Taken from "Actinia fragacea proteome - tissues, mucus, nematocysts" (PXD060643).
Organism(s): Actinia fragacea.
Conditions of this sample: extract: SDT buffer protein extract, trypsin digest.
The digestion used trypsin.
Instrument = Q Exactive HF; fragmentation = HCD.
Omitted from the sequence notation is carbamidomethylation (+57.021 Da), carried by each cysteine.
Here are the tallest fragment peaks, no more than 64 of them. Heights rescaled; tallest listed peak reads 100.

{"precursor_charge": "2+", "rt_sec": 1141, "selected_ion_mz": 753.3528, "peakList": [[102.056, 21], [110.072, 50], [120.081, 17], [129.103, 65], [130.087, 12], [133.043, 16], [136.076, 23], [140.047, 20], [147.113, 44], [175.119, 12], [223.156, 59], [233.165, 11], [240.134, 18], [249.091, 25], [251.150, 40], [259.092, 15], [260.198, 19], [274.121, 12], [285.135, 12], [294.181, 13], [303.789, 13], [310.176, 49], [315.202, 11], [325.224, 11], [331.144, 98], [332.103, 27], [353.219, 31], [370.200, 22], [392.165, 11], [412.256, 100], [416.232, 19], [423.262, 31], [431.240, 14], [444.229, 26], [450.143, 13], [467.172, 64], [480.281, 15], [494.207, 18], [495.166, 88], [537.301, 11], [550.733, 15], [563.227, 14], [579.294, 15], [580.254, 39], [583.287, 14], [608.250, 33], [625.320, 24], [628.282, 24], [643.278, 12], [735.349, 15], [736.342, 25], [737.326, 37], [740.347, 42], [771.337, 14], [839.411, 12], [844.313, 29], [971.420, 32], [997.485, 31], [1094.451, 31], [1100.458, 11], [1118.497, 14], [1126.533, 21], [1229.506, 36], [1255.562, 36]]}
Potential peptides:
  HIHFDDEAEPPAK | very high
PTMs: none
Precursor error: -2.4 ppm
Share of listed intensity explained: 33%
Bond coverage: 6 of 12
Observed mass: 1504.691 Da
Order taken from the database: H1-I2, D5-E9, P11-A12
What each peak is:
| m/z | ion |
|---|---|
| 102.06 | immonium E |
| 110.07 | immonium H |
| 120.08 | immonium F |
| 129.10 | y1-H2O |
| 130.09 | y1-NH3 |
| 147.11 | y1 |
| 223.16 | a2 |
| 251.15 | b2 |
| 315.20 | y3 |
| 370.20 | b3-H2O |
| 412.26 | y4 |
| 628.28 | y11^2 |
| 971.42 | y9 |
| 1094.45 | b9 |
| 1118.50 | y10 |
| 1255.56 | y11 |